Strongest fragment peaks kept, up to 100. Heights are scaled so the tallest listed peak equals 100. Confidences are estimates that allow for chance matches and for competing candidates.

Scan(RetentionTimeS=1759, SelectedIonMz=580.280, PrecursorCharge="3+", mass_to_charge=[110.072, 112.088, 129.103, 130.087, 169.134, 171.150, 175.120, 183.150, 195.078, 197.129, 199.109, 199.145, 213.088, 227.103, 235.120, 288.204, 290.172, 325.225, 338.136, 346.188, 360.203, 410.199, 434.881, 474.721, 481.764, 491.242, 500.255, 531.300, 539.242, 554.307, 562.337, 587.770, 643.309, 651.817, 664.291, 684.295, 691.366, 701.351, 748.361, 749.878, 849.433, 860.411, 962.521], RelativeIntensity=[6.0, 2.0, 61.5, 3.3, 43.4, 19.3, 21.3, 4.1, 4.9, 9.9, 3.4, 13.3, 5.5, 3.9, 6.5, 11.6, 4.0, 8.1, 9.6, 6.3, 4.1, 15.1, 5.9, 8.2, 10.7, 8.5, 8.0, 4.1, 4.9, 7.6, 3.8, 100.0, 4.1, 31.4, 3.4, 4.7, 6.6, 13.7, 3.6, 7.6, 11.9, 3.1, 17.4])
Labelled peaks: y1 (175.120), y3 (360.203), y4 (491.242), y7²⁺ (410.199), y8²⁺ (474.721), y9²⁺ (539.242), y10²⁺ (587.770), y11²⁺ (651.817), y12²⁺ (701.351), y13²⁺ (749.878), y13³⁺ (500.255), b3 (338.136), y11-NH3²⁺ (643.309), a2 (213.088), internal PV-CO (169.134), internal PV (197.129), internal EP-CO (199.109), internal EP (227.103), internal PVK (325.225), internal PEEGRD (684.295), imm(R-NH3) (112.088)
Possible identities:
#1 [-17.0265]-QEPVKPEEGRDMANR	99%
Chemical formula: C71H115N23O26S
Monoisotopic mass: 1737.8104 Da
Explained intensity: 59%
Observed mass: 1737.818 Da
Likely interfering peptide: VVLGTHHELR/2 at m/z 580.83, with b2 (199.145), y2 (288.204), y4 (554.307), y5 (691.366), y7 (849.433), y8 (962.521)

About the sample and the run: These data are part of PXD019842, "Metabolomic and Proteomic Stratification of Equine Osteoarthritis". organism=Equus caballus. Sample details: material: synovial fluid; extract: ProteoMiner depleted. The digestion used trypsin. MS/MS acquired on Q Exactive.